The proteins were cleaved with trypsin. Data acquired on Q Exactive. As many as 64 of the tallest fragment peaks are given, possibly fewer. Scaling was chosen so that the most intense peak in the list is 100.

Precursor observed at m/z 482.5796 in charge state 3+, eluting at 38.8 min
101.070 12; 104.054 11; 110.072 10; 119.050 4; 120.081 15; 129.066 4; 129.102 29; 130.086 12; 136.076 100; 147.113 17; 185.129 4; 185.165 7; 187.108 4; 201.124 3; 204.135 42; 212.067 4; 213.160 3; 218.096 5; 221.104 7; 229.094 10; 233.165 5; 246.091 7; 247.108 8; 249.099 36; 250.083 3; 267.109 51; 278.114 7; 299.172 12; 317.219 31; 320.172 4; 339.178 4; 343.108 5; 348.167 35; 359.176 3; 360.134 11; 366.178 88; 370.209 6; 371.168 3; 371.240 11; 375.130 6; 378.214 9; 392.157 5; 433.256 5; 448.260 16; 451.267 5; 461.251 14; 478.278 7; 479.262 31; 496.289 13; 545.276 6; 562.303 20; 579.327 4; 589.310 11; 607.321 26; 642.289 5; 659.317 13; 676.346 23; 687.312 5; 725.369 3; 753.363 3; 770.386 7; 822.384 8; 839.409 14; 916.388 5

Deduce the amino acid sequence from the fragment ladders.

In neutral form, the 3+ precursor at m/z 482.5796 has a mass of 1444.717 Da.

Reading the y ions from the C-terminus, with water plus a proton (19.018) as the start:
y1 147.113: +128.095 = K
y2 204.135: +57.022 = G
y3 317.219: +113.084 = L/I
y4 448.260: +131.041 = M
y5 562.303: +114.043 = N
y6 676.346: +114.043 = N
y7 839.409: +163.063 = Y
The last y ion falls 606.32 short of MH+, which corresponds to unidentified residues

The b series goes from the N-terminus, and its starting value is a proton (1.007):
b2 267.109: +266.102 = maybe E + H; order not shown
b3 366.178: +99.069 = V
b4 479.262: +113.084 = L/I
b5 607.321: +128.059 = Q
b6 770.386: +163.065 = Y

The steps fix [gap 266.102]VLQYNNMLGK, where a mass stands for residues that they leave open. Each L may be isoleucine.

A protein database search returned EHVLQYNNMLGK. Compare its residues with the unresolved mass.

266.102 = EH (calculated 266.102)
Peptide mass: 1444.713 Da (calculated).

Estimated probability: 99%
Fragment ions: 136.076 = immonium Y, 366.178 = b3, 267.109 = b2, 204.135 = y2, 249.099 = b2-H2O, 348.167 = b3-H2O, 479.262 = b4, 317.219 = y3, 129.102 = y1-H2O, 607.321 = b5, 676.346 = y6, 562.303 = y5, 147.113 = y1, 448.260 = y4, 461.251 = b4-H2O, 839.409 = y7, 659.317 = y6-NH3, 101.070 = immonium Q, 130.086 = y1-NH3, 104.054 = immonium M, 360.134 = int. NNM, 589.310 = b5-H2O, 229.094 = int. NN, 110.072 = immonium H, 822.384 = y7-NH3, 478.278 = int. HVLQ, 770.386 = b6, 185.165 = int. VL-CO, 246.091 = int. NM, 278.114 = int. YN, 545.276 = y5-NH3, 451.267 = a4, 392.157 = int. YNN, 218.096 = int. NM-CO, 579.327 = a5, 187.108 = y2-NH3, 359.176 = int. NML, 213.160 = int. VL, 753.363 = b6-NH3